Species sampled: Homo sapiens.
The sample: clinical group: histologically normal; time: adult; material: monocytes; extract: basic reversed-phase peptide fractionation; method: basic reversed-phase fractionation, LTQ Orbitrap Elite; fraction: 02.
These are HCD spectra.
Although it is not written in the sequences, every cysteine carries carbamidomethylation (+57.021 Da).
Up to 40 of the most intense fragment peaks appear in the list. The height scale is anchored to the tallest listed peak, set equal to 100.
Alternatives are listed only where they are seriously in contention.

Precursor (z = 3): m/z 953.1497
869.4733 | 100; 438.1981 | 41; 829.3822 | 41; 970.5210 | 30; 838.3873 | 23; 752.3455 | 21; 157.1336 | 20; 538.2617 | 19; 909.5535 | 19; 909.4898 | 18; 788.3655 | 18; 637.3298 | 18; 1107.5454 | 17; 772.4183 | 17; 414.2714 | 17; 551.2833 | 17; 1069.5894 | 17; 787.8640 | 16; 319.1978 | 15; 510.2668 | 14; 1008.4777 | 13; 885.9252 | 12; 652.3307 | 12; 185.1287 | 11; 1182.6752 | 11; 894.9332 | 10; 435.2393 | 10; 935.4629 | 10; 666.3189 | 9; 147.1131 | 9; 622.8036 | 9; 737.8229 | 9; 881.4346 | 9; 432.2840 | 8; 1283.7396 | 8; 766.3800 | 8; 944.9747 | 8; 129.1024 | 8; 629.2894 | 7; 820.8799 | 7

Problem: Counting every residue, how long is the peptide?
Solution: 28 residues long.

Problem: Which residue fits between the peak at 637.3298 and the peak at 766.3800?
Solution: The distance between the peaks is 129.0502, which fits the residue mass of glutamate (E), 129.0426.

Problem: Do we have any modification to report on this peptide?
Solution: No, there is none to report.

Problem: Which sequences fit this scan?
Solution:
1. AISEHVENAGVHSGDATLVTPPQDITAK (0.99)

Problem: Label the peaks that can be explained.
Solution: y1-H2O at 129.1024; y1 at 147.1131; a2 at 157.1336; b2 at 185.1287; y3 at 319.1978; y4-H2O at 414.2714; y4 at 432.2840; y8++ at 435.2393; int(PPQD) at 438.1981; a5 at 510.2668; b5 at 538.2617; int(PPQDI) at 551.2833; b12++ at 622.8036; b6 at 637.3298; int(PPQDIT) at 652.3307; b13++ at 666.3189; b15++ at 752.3455; b7 at 766.3800; y7 at 772.4183; b16++ at 787.8640; b16++ M+1 at 788.3655; b17-H2O++ at 829.3822; b17++ at 838.3873; y8 at 869.4733; b18-H2O++ at 885.9252; b18++ at 894.9332; b19-H2O++ at 935.4629; y9 at 970.5210; b10 at 1008.4777; y10 at 1069.5894; b11 at 1107.5454; y11 at 1182.6752

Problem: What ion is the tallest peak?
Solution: m/z 869.4733 is assigned as y8, that is, the last 8 residues (PPQDITAK), charge 1+.